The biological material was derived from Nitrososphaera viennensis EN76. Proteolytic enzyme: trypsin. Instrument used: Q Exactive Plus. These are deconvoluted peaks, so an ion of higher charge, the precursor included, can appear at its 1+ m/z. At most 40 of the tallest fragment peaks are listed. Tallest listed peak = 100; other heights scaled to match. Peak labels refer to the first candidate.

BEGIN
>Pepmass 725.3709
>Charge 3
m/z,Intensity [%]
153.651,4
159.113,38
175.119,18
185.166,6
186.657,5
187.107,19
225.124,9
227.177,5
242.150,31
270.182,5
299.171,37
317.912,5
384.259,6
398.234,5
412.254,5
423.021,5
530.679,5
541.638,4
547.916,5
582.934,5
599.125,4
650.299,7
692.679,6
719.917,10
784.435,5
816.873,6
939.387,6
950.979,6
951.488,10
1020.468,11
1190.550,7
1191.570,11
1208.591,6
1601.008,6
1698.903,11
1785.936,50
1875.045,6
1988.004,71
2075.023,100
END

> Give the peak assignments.
175.119 = y1 +R, 299.171 = y4^2 +WHV, 719.917 = y11^2, 784.435 = y12^2 +E, 1698.903 = y13 +M, 1785.936 = y14 +S, 1988.004 = y16 +SD, 2075.023 = y17 +S, 187.107 = b2 +VS, 950.979 = b16^2, 159.113 = a2, 951.488 = b16^2+i

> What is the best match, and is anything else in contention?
{"VSSDSMEKLRETITWHVR": "99%"}